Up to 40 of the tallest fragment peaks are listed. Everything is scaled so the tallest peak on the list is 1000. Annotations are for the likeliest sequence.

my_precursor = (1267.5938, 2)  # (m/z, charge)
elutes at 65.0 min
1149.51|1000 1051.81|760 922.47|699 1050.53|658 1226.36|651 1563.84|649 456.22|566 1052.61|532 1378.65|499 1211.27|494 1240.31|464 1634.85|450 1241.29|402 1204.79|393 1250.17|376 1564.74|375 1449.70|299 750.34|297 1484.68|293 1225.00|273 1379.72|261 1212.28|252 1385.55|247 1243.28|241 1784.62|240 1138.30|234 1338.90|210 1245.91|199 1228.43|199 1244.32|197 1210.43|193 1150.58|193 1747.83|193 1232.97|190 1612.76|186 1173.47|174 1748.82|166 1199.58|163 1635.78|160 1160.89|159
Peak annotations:
456.22 y4
750.34 y6 +YM
922.47 y8 +GD
1050.53 y9 +Q
1149.51 y10 +V
1378.65 y12 +TQ
1449.70 y13 +A
1563.84 y14 +N
1634.85 y15 +A
1747.83 y16 +L
1051.81 y19^2+ +PEE
1385.55 b14
1484.68 b15 +V
1612.76 b16 +Q
1150.58 y10 13C
1379.72 y12 13C
1564.74 y14 13C
1635.78 y15 13C
1748.82 y16 13C
Best match: AGDSTPEELANATQVQGDYMPIAR - 90%
Modifications: none | Elemental formula: C106H168N30O40S | Theoretical neutral mass: 2533.1755 Da | Mass error: -1.0 ppm | Matched intensity: 56% | Bonds covered: 11 of 23 | Measured neutral mass: 2533.173 Da | Stretches of unproven order: A1-T5, P6-E8, T13-Q14, G17-D18, Y19-M20, P21-R24

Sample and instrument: Only two runs are present: one labelled as a control and one labelled 'PDSSalt', probably a salt treatment or a different sample type. The proteins underwent trypsin digestion. Which fragmentation method? CID. Fragments were measured at unit resolution, so match them within 0.5 m/z.